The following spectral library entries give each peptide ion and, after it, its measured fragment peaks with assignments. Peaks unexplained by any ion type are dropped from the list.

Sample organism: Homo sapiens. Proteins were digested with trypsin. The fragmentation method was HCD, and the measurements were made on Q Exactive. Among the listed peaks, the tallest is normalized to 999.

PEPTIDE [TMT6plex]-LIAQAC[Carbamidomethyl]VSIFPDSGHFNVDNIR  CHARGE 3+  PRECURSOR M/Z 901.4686
101.071 134 imm. Q
110.071 463 imm. H
120.081 697 imm. F
133.043 606 imm. C(cam)
169.097 77 internal VS-H2O
173.128 92 internal SI-CO
175.119 272 y1
185.092 46 internal PD-CO
187.107 76 internal VS
195.087 60 internal GH
200.103 77 internal AQ
201.123 56 internal SI
213.086 109 internal PD
230.169 374 intact tag
232.074 80 internal AC[Carbamidomethyl]
282.120 87 internal SGH
285.134 49 internal HF
288.202 76 y2
300.118 52 internal PDS
315.258 91 a1
329.127 265 internal C[Carbamidomethyl]VS-H2O
343.253 297 b1
347.138 91 internal C[Carbamidomethyl]VS
385.218 60 y3-NH3
402.245 629 y3
428.341 62 a2
456.337 436 b2
494.198 135 internal PDSGH
507.757 95 y8(2+)
517.272 128 y4
527.375 467 b3
579.785 107 y10(2+)
616.340 85 y5
627.438 97 a4
637.298 61 y11(2+)
641.267 88 internal PDSGHF
655.433 861 b4
685.825 262 y12(2+)
698.474 63 a5
709.444 54 b5-NH3
713.357 59 y6-NH3
726.470 999 b5
730.382 294 y6
759.359 62 y13(2+)
858.504 158 a6
869.479 44 b6-NH3
877.450 398 y7
886.500 621 b6
957.575 47 a7
985.568 219 b7
1014.510 118 y8
1054.590 428 b8-H2O
1071.526 134 y9
1072.606 410 b8
1158.562 482 y10
1167.673 103 b9-H2O
1185.683 54 b9
1273.588 135 y11
1332.745 54 b10
1352.631 58 y12-H2O
1353.624 65 y12-NH3
1370.642 872 y12
1517.708 228 y13
1630.788 46 y14
1717.827 82 y15
Certainty: 99%

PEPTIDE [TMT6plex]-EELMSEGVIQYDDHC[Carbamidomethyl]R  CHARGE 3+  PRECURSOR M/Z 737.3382
101.071 173 imm. Q
102.055 316 imm. E
104.053 157 imm. M
110.071 315 imm. H
112.087 52 imm. R-NH3
133.043 41 imm. C(cam)
136.075 366 imm. Y
158.092 37 y1-NH3
175.119 281 y1
187.071 42 internal EG
199.071 97 internal SE-H2O
217.081 142 internal SE
225.098 43 internal DH-CO
230.169 567 intact tag
242.149 75 internal IQ
253.093 47 internal DH
274.103 110 internal SEG
298.096 41 internal HC[Carbamidomethyl]
318.122 51 y2-NH3
331.217 36 a1
335.149 171 y2
359.212 135 b1
455.182 80 y3-NH3
460.260 45 a2
472.207 773 y3
488.255 415 b2
488.681 115 y7-NH3(2+)
570.207 46 y4-NH3
573.343 92 a3
587.234 278 y4
601.338 662 b3
684.253 21 y5-H2O
685.234 21 y5-NH3
702.261 191 y5
732.379 675 b4
791.419 47 a5
801.402 235 b5-H2O
819.409 276 b5
848.297 47 y6-NH3
865.323 421 y6
920.456 54 a6
930.443 71 b6-H2O
948.453 206 b6
975.374 106 y7-H2O
976.358 169 y7-NH3
987.460 37 b7-H2O
993.381 249 y7
1005.474 999 b7
1076.551 120 a8
1089.445 49 y8-NH3
1104.542 256 b8
1106.463 228 y8
1262.561 45 y10
Certainty: 99%

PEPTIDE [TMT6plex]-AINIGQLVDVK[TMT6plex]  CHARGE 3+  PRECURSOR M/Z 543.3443
101.071 173 imm. Q
143.118 16 internal IG-CO
158.092 14 internal GQ-CO
171.112 20 internal IG
185.164 88 internal LV-CO
186.087 143 internal GQ
187.107 49 internal VD-CO
200.138 12 internal IN-CO
213.159 29 internal LV
214.155 27 internal QL-CO
215.102 30 internal VD
228.134 17 internal IN
230.169 196 intact tag
242.149 15 internal QL
273.211 29 a1
299.171 35 internal IGQ
301.206 107 b1
328.186 22 internal LVD
376.275 416 y1
386.296 38 a2
414.291 175 b2
475.344 530 y2
500.339 41 a3
528.334 999 b3
572.360 24 y3-H2O
590.370 686 y3
613.423 97 a4
641.417 279 b4
671.428 11 y4-H2O
689.439 307 y4
698.439 382 b5
798.503 145 a6
802.522 80 y5
809.473 20 b6-NH3
826.497 513 b6
911.586 16 a7
922.552 12 b7-NH3
939.580 48 b7
Certainty: 99%

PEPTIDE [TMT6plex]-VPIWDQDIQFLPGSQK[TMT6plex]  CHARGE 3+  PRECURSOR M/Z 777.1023
101.071 112 imm. Q
120.080 209 imm. F
155.081 92 internal PG
159.091 118 imm. W
183.148 29 internal PI-CO
201.122 70 internal DI-CO
211.143 28 internal PI
216.097 15 internal SQ
229.117 29 internal DI
230.169 256 intact tag
242.112 28 internal PGS
242.149 56 internal IQ
244.092 155 internal DQ
248.138 50 internal QF-CO
276.133 45 internal QF
301.242 98 a1
302.112 60 internal WD
329.237 357 b1
357.175 26 internal QDI
359.118 138 internal DQD
364.217 33 y5-H2O(2+)
370.170 20 internal PGSQ
373.222 204 y5(2+)
376.274 176 y1
389.217 27 internal IQF
397.222 18 internal PIW
426.289 36 b2
429.764 15 y6(2+)
430.169 22 internal WDQ
487.305 22 y2-NH3
504.333 76 y2
511.379 54 a3
512.248 38 internal PIWD
539.373 440 b3
545.197 89 internal WDQD
591.364 115 y3
630.376 15 y4-H2O
640.308 14 internal PIWDQ
648.385 202 y4
697.458 38 a4
725.452 250 b4
727.423 25 y5-H2O
728.415 17 y5-NH3
745.437 999 y5
755.332 104 internal PIWDQD
840.478 202 b5
858.520 76 y6
968.536 56 b6
1005.589 38 y7
1066.542 18 b7-NH3
1083.563 425 b7
1133.646 11 y8
1168.654 16 a8
1196.647 81 b8
1296.712 11 a9
1324.704 57 b9
1471.779 13 b10
Certainty: 99%